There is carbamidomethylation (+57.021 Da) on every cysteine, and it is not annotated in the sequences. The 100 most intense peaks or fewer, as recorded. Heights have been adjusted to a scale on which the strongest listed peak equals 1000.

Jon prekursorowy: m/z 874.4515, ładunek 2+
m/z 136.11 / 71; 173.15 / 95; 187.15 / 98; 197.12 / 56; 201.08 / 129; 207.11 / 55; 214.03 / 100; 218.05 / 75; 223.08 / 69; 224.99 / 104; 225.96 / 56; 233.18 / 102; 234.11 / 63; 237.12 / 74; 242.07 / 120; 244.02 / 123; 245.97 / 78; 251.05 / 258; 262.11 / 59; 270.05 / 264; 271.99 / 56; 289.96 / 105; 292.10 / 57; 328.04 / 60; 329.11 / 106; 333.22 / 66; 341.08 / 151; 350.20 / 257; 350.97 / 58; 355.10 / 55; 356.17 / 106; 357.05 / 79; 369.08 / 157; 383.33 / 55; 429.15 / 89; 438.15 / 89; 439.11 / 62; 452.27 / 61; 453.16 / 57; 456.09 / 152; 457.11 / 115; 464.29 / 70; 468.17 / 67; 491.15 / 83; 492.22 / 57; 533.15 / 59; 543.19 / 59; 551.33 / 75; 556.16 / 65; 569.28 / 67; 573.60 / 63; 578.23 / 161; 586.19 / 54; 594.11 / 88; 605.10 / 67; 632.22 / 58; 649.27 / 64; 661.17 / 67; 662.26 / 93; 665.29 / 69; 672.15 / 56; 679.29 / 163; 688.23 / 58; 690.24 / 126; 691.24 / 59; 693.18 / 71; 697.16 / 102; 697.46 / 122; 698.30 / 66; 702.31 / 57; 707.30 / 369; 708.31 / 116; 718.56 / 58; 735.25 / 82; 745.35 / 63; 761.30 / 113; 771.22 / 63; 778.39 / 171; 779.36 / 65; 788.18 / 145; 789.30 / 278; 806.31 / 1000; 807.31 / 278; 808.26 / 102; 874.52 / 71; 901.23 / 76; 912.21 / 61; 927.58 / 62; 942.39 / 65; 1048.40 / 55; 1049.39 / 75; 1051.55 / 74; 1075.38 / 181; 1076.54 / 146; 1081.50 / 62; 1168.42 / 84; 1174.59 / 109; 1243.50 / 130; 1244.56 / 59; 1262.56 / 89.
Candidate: LHVNNEVPGDVSLQLN
Posterior probability: 0.99
Modifications: none
Elemental formula: C75H122N22O26
Calculated monoisotopic mass: 1746.8901 Da
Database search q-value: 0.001
Observed mass: 1746.888 Da
Termini: one end was not made by the enzyme
Peak labels: y2 245.97, b2 251.05, b3 350.20, b4 464.29, b5 578.23, b6 707.30, b7 806.31, b10 1075.38, b11 1174.59, y3-H2O 356.17, y5-H2O 556.16, y7-NH3 771.22, b6-NH3 690.24, b7-NH3 789.30, b12-H2O 1243.50, a2 223.08, a6 679.29, a7 778.39, y7 or b7-H2O 788.18, b6-NH3 isotope 691.24, b6 isotope 708.31, b7 isotope 807.31, b10 isotope 1076.54

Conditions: The digestion used trypsin. Peptide fragmentation: HCD. Fragment m/z values are accurate only to about 0.5.